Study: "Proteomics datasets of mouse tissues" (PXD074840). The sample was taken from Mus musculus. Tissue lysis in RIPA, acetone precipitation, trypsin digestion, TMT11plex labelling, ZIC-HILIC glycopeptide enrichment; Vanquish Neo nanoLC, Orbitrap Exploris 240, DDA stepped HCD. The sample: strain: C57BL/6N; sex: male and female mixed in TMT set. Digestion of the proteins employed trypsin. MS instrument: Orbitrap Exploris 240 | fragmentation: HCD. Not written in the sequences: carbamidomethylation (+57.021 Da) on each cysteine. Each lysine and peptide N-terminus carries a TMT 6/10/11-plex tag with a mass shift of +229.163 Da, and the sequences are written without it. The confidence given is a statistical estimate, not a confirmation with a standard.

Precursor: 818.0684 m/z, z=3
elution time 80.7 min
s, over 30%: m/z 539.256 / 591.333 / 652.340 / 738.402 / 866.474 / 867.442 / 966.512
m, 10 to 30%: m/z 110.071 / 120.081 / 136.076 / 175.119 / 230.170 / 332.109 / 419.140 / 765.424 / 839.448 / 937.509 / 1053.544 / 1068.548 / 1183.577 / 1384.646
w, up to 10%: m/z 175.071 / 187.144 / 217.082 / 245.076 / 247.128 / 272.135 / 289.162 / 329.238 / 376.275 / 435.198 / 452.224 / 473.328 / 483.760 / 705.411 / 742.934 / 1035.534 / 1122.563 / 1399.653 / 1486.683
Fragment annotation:
- 867.442: b5+
- 591.333: b3+
- 539.256: y4+
- 966.512: b6+
- 652.340: y5+
- 738.402: b4+
- 866.474: y7+
- 937.509: y8+
- 120.081: imm F
- 765.424: y6+
- 1384.646: b10+
- 1053.544: b7+
- 1183.577: y10+
- 230.170: tag ion
- 175.119: y1+
- 419.140: internal SSED
- 1068.548: y9+
- 136.076: imm Y
- 332.109: internal SED
- 839.448: a5+
- 329.238: b1+
- 272.135: y2-NH3+
- 452.224: y3+
- 1035.534: b7-H2O+
- 289.162: y2+
- 217.082: internal SE
- 245.076: internal ED
- 1399.653: y12+
- 175.071: internal SS
- 435.198: y3-NH3+
- 1122.563: b8-H2O+
- 1486.683: y13+
Peptide call: VFDFEVSSEDMATLLSYNR [confident]
Formula: C106[13C]4H167N24[15N]O36S
Error: +0.1 ppm
Intensity explained: 93%
Bond coverage: 16 of 18
Protein's organism: Mus musculus
Precursor neutral mass: 2451.183 Da
Residues the ladder does not order: F2-D3, S8-E9